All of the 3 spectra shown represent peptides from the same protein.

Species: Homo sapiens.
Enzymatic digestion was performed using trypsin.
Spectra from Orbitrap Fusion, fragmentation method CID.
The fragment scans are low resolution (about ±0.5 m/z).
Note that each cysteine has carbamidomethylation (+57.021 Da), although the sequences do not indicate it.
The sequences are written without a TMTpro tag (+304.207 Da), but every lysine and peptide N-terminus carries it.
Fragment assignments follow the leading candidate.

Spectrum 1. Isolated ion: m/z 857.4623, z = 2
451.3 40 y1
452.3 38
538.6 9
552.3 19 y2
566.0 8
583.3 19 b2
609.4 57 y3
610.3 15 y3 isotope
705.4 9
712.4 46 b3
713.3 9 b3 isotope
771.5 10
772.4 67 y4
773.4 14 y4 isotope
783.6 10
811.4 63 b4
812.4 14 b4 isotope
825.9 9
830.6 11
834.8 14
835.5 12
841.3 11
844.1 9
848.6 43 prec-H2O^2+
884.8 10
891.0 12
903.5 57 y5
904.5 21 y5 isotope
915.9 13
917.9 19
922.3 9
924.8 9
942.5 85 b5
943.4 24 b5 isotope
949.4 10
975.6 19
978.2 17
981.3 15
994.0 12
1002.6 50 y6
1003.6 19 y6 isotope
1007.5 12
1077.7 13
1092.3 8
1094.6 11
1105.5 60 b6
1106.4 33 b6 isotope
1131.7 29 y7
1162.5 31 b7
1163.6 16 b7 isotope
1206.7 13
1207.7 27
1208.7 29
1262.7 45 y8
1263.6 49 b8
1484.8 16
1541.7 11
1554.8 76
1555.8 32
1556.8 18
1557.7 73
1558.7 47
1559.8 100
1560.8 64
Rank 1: FMEVMYGTK
Certainty: 0.99

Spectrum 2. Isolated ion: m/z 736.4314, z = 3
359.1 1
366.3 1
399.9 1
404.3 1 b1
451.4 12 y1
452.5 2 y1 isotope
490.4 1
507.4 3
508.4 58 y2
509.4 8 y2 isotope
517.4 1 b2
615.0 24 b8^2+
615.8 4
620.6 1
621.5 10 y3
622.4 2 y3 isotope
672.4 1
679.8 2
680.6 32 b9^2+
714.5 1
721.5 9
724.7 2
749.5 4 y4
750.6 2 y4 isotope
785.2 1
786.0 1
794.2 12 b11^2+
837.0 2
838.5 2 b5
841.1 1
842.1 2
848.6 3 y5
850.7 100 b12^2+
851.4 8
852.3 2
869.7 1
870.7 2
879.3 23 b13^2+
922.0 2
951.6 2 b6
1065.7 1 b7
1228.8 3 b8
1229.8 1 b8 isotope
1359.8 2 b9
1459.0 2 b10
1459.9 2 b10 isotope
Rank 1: VLTGYLNYMVQLGK
Certainty: 0.99

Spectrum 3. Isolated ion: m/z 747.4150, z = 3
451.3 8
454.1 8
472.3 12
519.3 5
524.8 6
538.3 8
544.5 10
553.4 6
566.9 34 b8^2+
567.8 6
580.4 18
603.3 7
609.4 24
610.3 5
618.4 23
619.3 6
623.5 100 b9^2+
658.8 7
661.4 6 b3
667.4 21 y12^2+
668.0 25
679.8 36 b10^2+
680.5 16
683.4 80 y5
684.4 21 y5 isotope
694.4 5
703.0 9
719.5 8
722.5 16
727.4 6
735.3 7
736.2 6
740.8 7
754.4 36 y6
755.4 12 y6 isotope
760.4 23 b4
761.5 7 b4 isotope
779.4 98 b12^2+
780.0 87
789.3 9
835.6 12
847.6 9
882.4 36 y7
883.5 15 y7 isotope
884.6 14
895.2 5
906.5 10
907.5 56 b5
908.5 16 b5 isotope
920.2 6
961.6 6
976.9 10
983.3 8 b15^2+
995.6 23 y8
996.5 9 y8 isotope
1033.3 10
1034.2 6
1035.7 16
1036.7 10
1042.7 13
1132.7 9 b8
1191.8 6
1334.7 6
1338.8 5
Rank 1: NEIVFPAGILQAPFYTR
Certainty: 0.99

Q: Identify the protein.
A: Endothelin-converting enzyme 1 (ECE1, P42892).

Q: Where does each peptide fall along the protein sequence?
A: VLTGYLNYMVQLGK (277-290), FMEVMYGTK (417-425), NEIVFPAGILQAPFYTR (574-590).

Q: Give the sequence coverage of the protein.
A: The covered part amounts to 40 of 770 residues (5%).